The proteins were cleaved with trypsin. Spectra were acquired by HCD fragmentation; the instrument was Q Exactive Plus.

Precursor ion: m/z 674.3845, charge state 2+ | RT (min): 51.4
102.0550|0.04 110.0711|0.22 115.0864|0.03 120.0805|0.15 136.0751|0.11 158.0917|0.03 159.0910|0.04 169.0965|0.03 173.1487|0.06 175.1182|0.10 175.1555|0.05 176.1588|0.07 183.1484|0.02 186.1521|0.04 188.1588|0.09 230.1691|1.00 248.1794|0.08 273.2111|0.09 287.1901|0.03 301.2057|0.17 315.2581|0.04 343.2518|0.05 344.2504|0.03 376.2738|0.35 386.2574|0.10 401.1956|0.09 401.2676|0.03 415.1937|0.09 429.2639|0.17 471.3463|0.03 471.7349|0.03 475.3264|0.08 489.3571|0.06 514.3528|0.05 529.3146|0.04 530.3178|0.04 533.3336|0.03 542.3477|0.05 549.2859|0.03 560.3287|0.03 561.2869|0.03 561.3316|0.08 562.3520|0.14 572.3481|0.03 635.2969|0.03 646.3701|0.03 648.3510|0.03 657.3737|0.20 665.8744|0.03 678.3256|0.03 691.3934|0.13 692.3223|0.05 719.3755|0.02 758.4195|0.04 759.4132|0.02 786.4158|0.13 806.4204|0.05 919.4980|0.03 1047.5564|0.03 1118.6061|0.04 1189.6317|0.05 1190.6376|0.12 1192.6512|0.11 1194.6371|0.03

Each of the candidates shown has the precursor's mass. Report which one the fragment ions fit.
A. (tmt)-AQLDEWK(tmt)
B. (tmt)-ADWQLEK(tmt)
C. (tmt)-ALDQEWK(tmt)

A, peptide (tmt)-AQLDEWK(tmt). Matched b and y ion counts: 11 for A, 3 for B and 8 for C.

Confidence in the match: firm, 99%
What each peak is:
mz,ion
102.0550,imm E
159.0910,imm W
230.1691,intact tag
273.2111,a1
301.2057,b1
376.2738,y1
401.2676,a2
429.2639,b2
514.3528,a3
542.3477,b3
562.3520,y2
657.3737,b4
665.8744,prec-17^2
691.3934,y3
758.4195,a5
786.4158,b5
806.4204,y4
919.4980,y5
1047.5564,y6